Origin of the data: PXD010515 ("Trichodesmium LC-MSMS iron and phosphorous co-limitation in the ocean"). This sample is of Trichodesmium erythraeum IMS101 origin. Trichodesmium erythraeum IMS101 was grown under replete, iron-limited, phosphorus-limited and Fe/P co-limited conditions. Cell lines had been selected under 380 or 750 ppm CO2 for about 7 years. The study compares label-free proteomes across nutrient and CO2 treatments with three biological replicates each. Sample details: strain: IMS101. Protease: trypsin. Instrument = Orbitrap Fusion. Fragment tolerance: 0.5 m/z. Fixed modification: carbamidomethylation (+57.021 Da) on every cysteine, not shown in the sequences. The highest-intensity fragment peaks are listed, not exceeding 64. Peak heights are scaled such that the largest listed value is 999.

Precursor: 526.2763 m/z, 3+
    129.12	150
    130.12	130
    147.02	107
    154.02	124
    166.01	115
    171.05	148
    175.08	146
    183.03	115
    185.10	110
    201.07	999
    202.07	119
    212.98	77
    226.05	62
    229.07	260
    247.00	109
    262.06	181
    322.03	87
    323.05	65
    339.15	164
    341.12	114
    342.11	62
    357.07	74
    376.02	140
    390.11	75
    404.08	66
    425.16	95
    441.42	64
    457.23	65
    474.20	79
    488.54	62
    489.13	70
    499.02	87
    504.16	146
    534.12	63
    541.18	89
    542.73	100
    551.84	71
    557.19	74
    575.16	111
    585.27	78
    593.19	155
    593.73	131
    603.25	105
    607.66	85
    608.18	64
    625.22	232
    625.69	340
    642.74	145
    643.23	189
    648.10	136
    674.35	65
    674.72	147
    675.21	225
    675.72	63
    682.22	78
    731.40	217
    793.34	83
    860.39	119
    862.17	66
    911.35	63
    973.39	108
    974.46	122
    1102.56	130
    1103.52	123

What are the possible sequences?
DLVM(+15.99)ELEKVELDK (prob. 99%)

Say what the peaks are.
147.02 (y1) | 262.06 (y2) | 504.16 (y4) | 603.25 (y5) | 860.39 (y7) | 973.39 (y8) | 1102.56 (y9) | 551.84 (y9++) | 625.69 (y10++) | 675.21 (y11++) | 229.07 (b2) | 974.46 (b8) | 129.12 (y1-H2O) | 585.27 (y5-H2O) | 542.73 (y9-H2O++) | 457.23 (b4-H2O) | 201.07 (a2) | 731.40 (y6 or y12++)

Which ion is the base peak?
Ion a2 is the peak at m/z 201.07: the first 2 residues (DL), charge 1+, minus CO.